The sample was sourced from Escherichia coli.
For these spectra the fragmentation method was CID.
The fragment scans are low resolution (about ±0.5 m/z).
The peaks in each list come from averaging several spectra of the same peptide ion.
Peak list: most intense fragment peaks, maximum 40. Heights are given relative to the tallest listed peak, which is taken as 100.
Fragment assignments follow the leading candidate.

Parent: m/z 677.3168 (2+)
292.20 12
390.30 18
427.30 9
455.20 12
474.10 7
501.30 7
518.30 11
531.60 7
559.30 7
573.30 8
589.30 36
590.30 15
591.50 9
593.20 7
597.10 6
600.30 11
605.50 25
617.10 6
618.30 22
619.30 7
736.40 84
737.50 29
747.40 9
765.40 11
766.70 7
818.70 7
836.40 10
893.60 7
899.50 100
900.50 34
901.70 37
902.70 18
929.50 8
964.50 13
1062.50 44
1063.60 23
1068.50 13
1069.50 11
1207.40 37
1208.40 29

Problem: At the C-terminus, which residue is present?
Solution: K, that is, lysine.

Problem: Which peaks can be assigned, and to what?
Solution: 899.50 = y7, 736.40 = y6, 1062.50 = y8, 1207.40 = b10, 589.30 = y5, 900.50 = y7 13C, 737.50 = y6 13C, 1208.40 = b10 13C, 605.50 = y9²⁺, 1063.60 = y8 13C, 618.30 = b5, 390.30 = y3, 590.30 = y5 13C, 964.50 = b8, 292.20 = b3, 455.20 = b4, 518.30 = y4, 765.40 = b6, 600.30 = b5-H2O, 836.40 = b7, 427.30 = a4, 747.40 = b6-H2O, 501.30 = y4-NH3, 619.30 = b5 13C

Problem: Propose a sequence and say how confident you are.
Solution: SGFYYFAQGWK, probability 0.99

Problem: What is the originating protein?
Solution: Sulfate transporter CysZ (cysZ, P0A6J3), residues 11 to 21.

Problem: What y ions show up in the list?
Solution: y3, y4, y5, y6, y7, y8 and y9.